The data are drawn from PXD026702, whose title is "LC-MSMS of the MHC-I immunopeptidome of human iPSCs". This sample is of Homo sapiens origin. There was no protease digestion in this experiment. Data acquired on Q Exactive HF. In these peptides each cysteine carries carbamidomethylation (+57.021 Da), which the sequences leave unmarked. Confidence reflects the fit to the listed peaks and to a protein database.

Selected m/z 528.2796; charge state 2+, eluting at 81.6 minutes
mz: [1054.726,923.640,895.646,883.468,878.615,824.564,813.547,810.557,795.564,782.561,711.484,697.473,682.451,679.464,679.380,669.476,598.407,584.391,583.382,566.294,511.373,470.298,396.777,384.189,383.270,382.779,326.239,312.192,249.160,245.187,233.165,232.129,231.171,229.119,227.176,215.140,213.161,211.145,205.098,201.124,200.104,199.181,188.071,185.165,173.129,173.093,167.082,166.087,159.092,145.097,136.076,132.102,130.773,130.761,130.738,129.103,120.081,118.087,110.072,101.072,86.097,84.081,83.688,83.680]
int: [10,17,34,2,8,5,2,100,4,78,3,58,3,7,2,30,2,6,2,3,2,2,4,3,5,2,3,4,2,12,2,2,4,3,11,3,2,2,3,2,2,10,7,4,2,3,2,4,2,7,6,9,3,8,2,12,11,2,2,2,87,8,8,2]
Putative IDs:
1) TADISHLLW [25%]
Precursor neutral mass: 1054.545 Da
Interpreted peaks: 86.097 imm. L/I | 110.072 imm. H | 145.097 a2 | 159.092 imm. W | 173.093 b2 | 205.098 y1 | 883.468 y7